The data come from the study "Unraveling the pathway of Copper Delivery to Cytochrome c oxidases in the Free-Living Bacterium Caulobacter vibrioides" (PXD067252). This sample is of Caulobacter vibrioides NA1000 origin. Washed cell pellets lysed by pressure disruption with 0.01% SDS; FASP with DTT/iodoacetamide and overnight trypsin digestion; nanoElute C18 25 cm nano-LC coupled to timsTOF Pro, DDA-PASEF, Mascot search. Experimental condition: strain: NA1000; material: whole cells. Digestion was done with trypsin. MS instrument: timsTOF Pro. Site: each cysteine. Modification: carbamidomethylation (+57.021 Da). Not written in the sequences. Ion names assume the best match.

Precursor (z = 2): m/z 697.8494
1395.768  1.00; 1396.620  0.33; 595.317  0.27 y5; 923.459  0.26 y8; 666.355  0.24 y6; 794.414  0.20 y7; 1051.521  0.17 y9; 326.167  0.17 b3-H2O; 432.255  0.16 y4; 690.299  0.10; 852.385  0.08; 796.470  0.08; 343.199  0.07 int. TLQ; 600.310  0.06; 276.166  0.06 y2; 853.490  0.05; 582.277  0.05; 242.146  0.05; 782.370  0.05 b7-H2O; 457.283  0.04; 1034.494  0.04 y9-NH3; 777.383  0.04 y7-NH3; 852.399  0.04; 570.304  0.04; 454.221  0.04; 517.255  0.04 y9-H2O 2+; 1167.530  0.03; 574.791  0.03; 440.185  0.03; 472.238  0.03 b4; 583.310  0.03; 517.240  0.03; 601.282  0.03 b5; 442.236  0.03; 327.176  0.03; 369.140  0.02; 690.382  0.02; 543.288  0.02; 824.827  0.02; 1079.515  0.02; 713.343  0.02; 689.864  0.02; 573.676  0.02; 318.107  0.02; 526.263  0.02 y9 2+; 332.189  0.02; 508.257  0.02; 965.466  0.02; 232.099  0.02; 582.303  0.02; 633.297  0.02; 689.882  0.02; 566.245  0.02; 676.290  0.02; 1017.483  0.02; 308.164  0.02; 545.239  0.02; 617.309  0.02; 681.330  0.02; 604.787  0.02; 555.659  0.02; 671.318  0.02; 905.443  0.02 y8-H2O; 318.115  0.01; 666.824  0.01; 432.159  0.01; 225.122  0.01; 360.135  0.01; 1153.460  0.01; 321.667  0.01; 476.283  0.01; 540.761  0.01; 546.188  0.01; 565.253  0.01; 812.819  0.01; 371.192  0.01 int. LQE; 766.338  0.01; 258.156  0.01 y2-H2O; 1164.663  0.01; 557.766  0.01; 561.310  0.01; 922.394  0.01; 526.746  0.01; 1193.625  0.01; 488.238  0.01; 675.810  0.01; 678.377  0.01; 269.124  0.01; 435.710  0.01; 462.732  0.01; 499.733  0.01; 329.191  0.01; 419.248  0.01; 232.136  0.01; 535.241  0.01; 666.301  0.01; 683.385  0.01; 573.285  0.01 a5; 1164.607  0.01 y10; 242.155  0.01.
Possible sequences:
- ETLQEQAYGVTR | 99%
Chemical formula: C59H95N17O22
Calculated mass: 1393.6838 Da
Error: +0.4 ppm
Matched intensity: 38%
Bond coverage: 8 of 11
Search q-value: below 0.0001
Protein's organism: Caulobacter vibrioides
Measured neutral mass: 1393.684 Da
Stretches of unproven order: E1-T2, G9-V10, T11-R12